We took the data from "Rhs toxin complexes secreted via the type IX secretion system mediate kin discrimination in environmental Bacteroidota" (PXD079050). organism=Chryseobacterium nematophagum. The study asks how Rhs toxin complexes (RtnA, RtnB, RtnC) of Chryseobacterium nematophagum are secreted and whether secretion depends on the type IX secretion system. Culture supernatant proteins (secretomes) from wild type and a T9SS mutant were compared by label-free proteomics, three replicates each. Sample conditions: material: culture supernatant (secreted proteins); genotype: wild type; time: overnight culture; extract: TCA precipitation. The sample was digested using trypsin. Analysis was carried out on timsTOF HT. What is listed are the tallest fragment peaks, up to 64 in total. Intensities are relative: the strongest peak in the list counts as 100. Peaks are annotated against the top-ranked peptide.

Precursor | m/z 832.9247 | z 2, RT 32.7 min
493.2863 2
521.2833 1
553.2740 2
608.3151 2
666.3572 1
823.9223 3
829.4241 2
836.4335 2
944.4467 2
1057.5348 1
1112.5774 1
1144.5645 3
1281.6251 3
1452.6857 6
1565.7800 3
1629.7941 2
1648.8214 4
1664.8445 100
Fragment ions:
mz,ion
493.2863,a(5)
521.2833,b(5)
553.2740,y(5)
608.3151,b(6)
666.3572,y(6)
823.9223,prec-H2O^2
829.4241,y(7)
836.4335,b(8)
944.4467,y(8)
1057.5348,y(9)
1112.5774,b(10)
1144.5645,y(10)
1281.6251,y(11)
1452.6857,y(13)
1565.7800,y(14)
1664.8445,prec
Putative peptide: VIGNHSIN(+0.98)YLGGYTR (99%)
PTMs: deamidation on N8
Error: +1.8 ppm
Explained intensity: 96%
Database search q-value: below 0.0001
Observed mass: 1663.835 Da
Order taken from the database: G3-N4, G11-R15